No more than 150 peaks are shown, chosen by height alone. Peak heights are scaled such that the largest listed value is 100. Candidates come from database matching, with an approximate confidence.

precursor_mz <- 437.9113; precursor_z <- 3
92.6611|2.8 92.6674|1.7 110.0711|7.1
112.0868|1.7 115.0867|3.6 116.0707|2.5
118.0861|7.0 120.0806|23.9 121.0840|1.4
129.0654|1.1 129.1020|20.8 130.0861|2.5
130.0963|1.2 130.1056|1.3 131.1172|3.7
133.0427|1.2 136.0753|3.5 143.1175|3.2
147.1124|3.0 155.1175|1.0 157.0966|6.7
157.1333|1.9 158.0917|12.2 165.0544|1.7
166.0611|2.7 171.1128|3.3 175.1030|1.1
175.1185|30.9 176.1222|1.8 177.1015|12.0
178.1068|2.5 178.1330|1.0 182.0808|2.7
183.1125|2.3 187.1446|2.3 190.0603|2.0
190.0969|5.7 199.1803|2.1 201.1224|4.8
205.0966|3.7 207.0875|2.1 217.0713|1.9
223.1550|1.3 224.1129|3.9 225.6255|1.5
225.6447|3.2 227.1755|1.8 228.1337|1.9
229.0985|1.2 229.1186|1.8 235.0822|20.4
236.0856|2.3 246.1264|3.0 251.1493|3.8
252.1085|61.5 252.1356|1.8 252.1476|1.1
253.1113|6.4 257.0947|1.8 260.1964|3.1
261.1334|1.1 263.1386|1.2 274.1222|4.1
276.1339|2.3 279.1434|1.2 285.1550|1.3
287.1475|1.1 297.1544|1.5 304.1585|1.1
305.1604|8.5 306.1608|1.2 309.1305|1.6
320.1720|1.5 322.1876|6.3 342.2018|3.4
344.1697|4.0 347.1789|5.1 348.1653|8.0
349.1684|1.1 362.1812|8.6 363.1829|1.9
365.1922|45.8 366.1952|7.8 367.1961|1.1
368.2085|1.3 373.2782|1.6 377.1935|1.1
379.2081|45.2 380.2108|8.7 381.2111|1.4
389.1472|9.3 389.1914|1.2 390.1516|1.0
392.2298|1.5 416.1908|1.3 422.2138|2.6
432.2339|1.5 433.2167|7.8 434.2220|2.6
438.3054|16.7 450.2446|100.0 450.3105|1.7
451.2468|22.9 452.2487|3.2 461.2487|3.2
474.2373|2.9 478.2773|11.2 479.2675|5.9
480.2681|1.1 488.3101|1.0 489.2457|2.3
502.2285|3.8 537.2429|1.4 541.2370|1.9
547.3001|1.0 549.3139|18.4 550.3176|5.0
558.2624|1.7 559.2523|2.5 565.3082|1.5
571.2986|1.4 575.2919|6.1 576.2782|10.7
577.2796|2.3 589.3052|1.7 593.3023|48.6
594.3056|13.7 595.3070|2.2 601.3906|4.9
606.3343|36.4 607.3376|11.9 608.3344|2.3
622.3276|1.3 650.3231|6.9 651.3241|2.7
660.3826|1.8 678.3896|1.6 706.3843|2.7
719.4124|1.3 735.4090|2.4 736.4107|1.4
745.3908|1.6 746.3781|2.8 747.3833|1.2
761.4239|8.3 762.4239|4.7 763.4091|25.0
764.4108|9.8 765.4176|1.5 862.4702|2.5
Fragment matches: 175.1185 is y1 | 322.1876 is y2 | 379.2081 is y3 | 450.2446 is y4 | 225.6255 is y4 2+ | 549.3139 is y5 | 606.3343 is y6 | 719.4124 is y7 | 252.1085 is b2 | 365.1922 is b3 | 478.2773 is b4 | 593.3023 is b5 | 297.1544 is b5 2+ | 706.3843 is b6 | 763.4091 is b7 | 862.4702 is b8 | 158.0917 is y1-NH3 | 305.1604 is y2-NH3 | 362.1812 is y3-NH3 | 433.2167 is y4-NH3 | 589.3052 is y6-NH3 | 235.0822 is b2-NH3 | 347.1789 is b3-H2O | 348.1653 is b3-NH3 | 461.2487 is b4-NH3 | 575.2919 is b5-H2O | 576.2782 is b5-NH3 | 745.3908 is b7-H2O | 746.3781 is b7-NH3 | 224.1129 is a2 | 565.3082 is a5 | 678.3896 is a6 | 735.4090 is a7 | 432.2339 is precursor-NH3 3+ | 129.0654 is internal AG | 129.1020 is internal GV-CO | 143.1175 is internal IG-CO | 157.0966 is internal GV | 171.1128 is internal IG | 177.1015 is internal GF-CO | 199.1803 is internal LI-CO | 201.1224 is internal ID-CO | 205.0966 is internal GF | 223.1550 is internal HL-CO | 227.1755 is internal LI | 228.1337 is internal GVA | 229.1186 is internal ID | 251.1493 is internal HL | 276.1339 is internal AGF | 285.1550 is internal GVAG | 342.2018 is internal LID | 110.0711 is Imm-H | 112.0868 is Imm-R-NH3 | 120.0806 is Imm-F | 121.0840 is Imm-F M+1 | 130.1056 is internal GV-CO M+1 | 176.1222 is y1 M+1 | 178.1068 is internal GF-CO M+1 | 236.0856 is b2-NH3 M+1 | 253.1113 is b2 M+1 | 306.1608 is y2-NH3 M+1 | 349.1684 is b3-NH3 M+1 | 363.1829 is y3-NH3 M+1 | 366.1952 is b3 M+1 | 367.1961 is b3 M+2 | 380.2108 is y3 M+1 | 381.2111 is y3 M+2 | 434.2220 is y4-NH3 M+1 | 451.2468 is y4 M+1 | 452.2487 is y4 M+2 | 550.3176 is y5 M+1 | 577.2796 is b5-NH3 M+1 | 594.3056 is b5 M+1 | 595.3070 is b5 M+2 | 607.3376 is y6 M+1 | 736.4107 is a7 M+1 | 747.3833 is b7-NH3 M+1 | 764.4108 is b7 M+1 | 765.4176 is b7 M+2
Sequences that fit:
1. NHLIDIGVAGFR | 99%
Modified residues: none | Molecular formula: C59H94N18O16 | Calculated mass: 1310.7095 Da | Backbone bonds with an ion: 10 of 11 | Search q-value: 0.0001 | Neutral mass: 1310.712 Da | Termini: one end was not made by the enzyme

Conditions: The biological source of the sample is Homo sapiens. Conditions of this sample: material: saliva. For digestion, trypsin was used. Note that the data were acquired on Q Exactive with HCD fragmentation.